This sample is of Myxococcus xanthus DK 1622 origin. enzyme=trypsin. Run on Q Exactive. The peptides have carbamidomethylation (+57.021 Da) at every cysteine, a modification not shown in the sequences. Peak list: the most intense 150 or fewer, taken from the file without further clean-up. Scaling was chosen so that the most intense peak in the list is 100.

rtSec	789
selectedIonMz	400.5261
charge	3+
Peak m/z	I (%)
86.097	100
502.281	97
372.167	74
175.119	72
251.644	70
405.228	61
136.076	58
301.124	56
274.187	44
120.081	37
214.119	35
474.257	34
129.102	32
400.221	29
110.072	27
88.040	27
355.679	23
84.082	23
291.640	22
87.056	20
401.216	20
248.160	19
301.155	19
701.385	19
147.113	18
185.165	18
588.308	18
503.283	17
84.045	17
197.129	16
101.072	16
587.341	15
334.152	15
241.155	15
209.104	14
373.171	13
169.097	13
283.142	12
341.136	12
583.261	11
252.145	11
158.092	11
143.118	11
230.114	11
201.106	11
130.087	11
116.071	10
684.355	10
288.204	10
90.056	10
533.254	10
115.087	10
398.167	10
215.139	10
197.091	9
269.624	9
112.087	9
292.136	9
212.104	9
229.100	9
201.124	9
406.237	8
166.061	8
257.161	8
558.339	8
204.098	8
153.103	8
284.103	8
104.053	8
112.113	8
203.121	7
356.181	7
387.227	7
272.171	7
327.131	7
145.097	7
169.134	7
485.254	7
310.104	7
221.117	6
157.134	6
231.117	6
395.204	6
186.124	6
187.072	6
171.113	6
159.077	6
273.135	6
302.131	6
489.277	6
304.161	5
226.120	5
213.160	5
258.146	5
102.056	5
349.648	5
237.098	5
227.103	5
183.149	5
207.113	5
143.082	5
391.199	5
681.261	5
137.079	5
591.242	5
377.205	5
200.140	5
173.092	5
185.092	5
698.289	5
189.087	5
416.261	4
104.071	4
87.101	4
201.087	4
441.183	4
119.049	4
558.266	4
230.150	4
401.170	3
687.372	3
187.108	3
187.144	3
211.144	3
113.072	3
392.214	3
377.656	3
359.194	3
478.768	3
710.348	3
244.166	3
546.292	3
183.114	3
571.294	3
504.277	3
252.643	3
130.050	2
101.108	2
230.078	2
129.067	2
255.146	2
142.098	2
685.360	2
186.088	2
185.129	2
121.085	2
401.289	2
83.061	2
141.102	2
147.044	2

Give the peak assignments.
175.119 (y1+), 274.187 (y2+), 405.228 (y3+), 502.281 (y4+), 251.644 (y4++), 372.167 (b3+), 583.261 (b5+), 292.136 (b5++), 698.289 (b6+), 349.648 (b6++), 158.092 (y1-NH3+), 257.161 (y2-NH3+), 485.254 (y4-NH3+), 681.261 (b6-NH3+), 341.136 (b6-NH3++), 273.135 (a2+), 141.102 (int. AP-CO), 169.097 (int. AP), 201.106 (int. PM-CO), 203.121 (int. MV-CO), 209.104 (int. HA), 212.104 (int. PN), 229.100 (int. PM), 230.078 (int. ND), 231.117 (int. MV), 283.142 (int. APN), 327.131 (int. PND), 398.167 (int. APND), 87.056 (imm. N), 88.040 (imm. D), 104.053 (imm. M), 110.072 (imm. H), 112.087 (imm. R-NH3), 136.076 (imm. Y), 137.079 (imm. Y M+1), 252.145 (y4++ M+1), 373.171 (b3+ M+1), 503.283 (y4+ M+1)

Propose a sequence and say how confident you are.
1. YHAPNDPMVR | 99%

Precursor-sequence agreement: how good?
The m/z should be 400.5257 in theory, so the error is +1.0 ppm.

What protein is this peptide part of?
Spermine/spermidine synthase family protein (MXAN_5122, Q1D247), residues 824 to 833.

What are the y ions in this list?
y1, y2, y3 and y4.

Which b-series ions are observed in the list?
b3, b5 and b6.